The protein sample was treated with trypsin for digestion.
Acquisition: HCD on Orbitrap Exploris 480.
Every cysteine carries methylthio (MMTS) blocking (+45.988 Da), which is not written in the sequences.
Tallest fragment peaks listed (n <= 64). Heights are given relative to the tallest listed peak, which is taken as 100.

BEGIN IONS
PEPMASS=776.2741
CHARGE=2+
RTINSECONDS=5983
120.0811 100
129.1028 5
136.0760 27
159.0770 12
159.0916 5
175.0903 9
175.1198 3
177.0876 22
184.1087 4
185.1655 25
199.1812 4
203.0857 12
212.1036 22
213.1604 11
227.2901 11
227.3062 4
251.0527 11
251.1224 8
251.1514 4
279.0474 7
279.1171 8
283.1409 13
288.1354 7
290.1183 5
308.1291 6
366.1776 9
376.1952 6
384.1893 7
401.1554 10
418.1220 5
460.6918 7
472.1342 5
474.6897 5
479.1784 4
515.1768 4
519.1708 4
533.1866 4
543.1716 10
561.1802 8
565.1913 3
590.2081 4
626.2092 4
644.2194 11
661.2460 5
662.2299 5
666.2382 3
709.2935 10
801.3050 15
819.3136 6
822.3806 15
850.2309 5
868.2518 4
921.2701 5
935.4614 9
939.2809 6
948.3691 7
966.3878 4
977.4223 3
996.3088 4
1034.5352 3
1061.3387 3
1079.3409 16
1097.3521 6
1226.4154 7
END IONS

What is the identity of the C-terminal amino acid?
Serine, S.

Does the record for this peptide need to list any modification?
No, none to report.

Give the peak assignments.
imm F at 120.0811, y2-H2O at 159.0770, MA-CO internal at 175.0903, y2 at 177.0876, PN-CO internal at 184.1087, MA internal at 203.0857, PN internal at 212.1036, a2 at 251.0527, FM-CO internal at 251.1224, b2 at 279.0474, FM internal at 279.1171, PNA internal at 283.1409, y3-H2O at 290.1183, y3 at 308.1291, PNAT internal at 384.1893, b4-H2O at 472.1342, a5 at 533.1866, b5-H2O at 543.1716, b5 at 561.1802, PNATCG internal at 590.2081, b6-H2O at 644.2194, b6 at 662.2299, b8-H2O at 850.2309, b8 at 868.2518, b9-H2O at 921.2701, b9 at 939.2809, b10 at 996.3088, b11-H2O at 1079.3409, b11 at 1097.3521, b12-H2O at 1226.4154

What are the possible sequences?
ECPNATCGAGTFMAS
Certainty: 99%

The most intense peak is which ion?
m/z 120.0811 is imm F: the immonium ion of phenylalanine.

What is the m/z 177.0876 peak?
The ion y2 gives the peak at m/z 177.0876; it corresponds to the last 2 residues (AS), charge 1+.

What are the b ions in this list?
b2, b5, b6, b8, b9, b10 and b11.

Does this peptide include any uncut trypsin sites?
Zero missed sites.